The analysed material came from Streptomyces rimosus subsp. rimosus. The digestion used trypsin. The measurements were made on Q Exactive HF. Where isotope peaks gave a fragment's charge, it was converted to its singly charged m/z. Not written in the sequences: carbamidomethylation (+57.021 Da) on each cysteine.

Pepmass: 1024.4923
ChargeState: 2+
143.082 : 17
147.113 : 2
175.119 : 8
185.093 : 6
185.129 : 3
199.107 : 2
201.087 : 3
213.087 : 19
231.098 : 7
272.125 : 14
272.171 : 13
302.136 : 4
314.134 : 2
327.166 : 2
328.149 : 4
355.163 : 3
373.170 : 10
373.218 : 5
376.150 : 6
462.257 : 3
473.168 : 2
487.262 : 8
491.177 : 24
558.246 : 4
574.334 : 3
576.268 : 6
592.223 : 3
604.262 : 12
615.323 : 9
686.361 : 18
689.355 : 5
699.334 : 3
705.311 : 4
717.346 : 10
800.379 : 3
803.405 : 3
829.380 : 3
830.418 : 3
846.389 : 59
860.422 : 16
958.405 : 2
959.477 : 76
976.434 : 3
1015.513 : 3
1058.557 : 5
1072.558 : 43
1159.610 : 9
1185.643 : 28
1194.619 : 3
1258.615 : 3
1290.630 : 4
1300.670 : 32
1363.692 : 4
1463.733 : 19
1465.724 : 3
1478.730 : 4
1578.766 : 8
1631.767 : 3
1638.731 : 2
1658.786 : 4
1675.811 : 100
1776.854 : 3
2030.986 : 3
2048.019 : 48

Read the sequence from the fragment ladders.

For the precursor at m/z 1024.4923 in charge state 2+, the neutral mass is 2046.970 Da.

y series | from C-terminus | start H2O + H+ (19.018):
y1 175.119: +156.101 = R
y2 272.171: +97.052 = P
y3 373.218: +101.047 = T
y4 487.262: +114.044 = N
y5 615.323: +128.061 = Q
y6 686.361: +71.038 = A
y7 846.389: +160.028 = C(+57.02)
y8 959.477: +113.088 = L/I
y9 1072.558: +113.081 = L/I
y10 1185.643: +113.085 = L/I
y11 1300.670: +115.027 = D
y12 1463.733: +163.063 = Y
y13 1578.766: +115.033 = D
y14 1675.811: +97.045 = P
y15 1776.854: +101.043 = T
From the last y ion to the intact peptide (MH+): 271.12 = a gap consistent with D + R

b series, N-terminal end first, starting from the mass of a proton (1.007):
b2 143.082: +142.075 = maybe A + A
b3 272.125: +129.043 = E
b4 373.170: +101.045 = T
b? 976.434: +603.264 = a gap that this step does not resolve

These steps get as far as <gap 142.075>ETPDYDLLLCAQNTPR, leaving the gaps open. Any L could be I.

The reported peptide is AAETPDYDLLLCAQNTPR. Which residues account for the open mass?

142.075: AA, 142.074 by calculation
Calculated mass 2046.968 Da; observed 2046.970 Da.

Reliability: 99%
Peaks accounted for: 1675.811 y14; 959.477 y8; 846.389 y7; 1072.558 y9; 1300.670 y11; 1185.643 y10; 491.177 int. PDYD; 1463.733 y12; 213.087 int. PD; 686.361 y6; 143.082 b2; 272.125 b3; 272.171 y2; 604.262 int. PDYDL; 373.170 b4; 717.346 int. PDYDLL; 615.323 y5; 1578.766 y13; 487.262 y4; 175.119 y1; 231.098 int. ET; 376.150 int. PDY; 185.093 int. PD-CO; 373.218 y3; 328.149 int. ETP; 1658.786 y14-NH3; 302.136 int. AET; 1776.854 y15; 355.163 b4-H2O; 976.434 b9; 201.087 int. AE; 314.134 int. TPD; 199.107 int. TP